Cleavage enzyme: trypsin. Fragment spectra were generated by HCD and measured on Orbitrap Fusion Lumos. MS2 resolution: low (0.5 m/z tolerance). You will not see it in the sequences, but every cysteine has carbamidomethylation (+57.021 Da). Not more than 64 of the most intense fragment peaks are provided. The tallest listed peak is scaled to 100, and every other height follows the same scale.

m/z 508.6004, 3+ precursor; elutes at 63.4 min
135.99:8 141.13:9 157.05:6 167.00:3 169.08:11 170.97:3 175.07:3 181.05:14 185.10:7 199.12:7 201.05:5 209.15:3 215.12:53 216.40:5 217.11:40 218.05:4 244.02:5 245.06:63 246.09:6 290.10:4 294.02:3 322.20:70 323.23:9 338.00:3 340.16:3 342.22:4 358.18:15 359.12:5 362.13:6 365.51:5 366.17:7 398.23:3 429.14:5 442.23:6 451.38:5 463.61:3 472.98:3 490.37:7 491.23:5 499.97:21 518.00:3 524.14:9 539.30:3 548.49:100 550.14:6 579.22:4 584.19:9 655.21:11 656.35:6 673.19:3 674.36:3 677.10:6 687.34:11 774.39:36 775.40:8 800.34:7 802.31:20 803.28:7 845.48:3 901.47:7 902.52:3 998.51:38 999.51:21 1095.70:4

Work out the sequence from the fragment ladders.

The uncharged mass of the precursor at m/z 508.6004 (3+) is 1522.779 Da.

y series from the C-terminal end, starting value H2O + H+ (19.018):
y1 175.07: +156.05 = R
y2 322.20: +147.13 = F
y ion 687.34: +365.14 = residues not identified by this step
y ion 800.34: +113.00 = L/I
y ion 901.47: +101.13 = T
y ion 998.51: +97.04 = P
y ion 1095.70: +97.19 = P
Between the last y ion and the whole peptide (MH+): 428.09 = residues not identified by this step

The b ions, taken from the N-terminus, build up from a proton (1.007):
b2 245.06: +244.05 = tentatively D + E, or F + P, or L/I + M, or M(+15.99) + P, order unknown
b3 358.18: +113.12 = L/I
b4 429.14: +70.96 = A

Result: (244.05 Da)LAPPTL(365.14 Da)FR, incomplete where a mass is shown. L stands for leucine or isoleucine, which have the same mass.

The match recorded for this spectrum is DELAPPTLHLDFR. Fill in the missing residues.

DE weighs 244.070, for the gap of 244.05.
HLD weighs 365.170, for the gap of 365.14.
Calculated mass 1522.778 Da; observed 1522.779 Da.

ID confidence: 0.99
Peak annotations: 175.07 [y1], 322.20 [y2], 687.34 [y5], 800.34 [y6], 901.47 [y7], 451.38 [y7(2+)], 998.51 [y8], 499.97 [y8(2+)], 1095.70 [y9], 548.49 [y9(2+)], 584.19 [y10(2+)], 245.06 [b2], 358.18 [b3], 429.14 [b4], 215.12 [b4(2+)], 157.05 [y1-H2O], 340.16 [b3-H2O], 217.11 [a2], 359.12 [b3 isotope], 902.52 [y7 isotope], 999.51 [y8 isotope]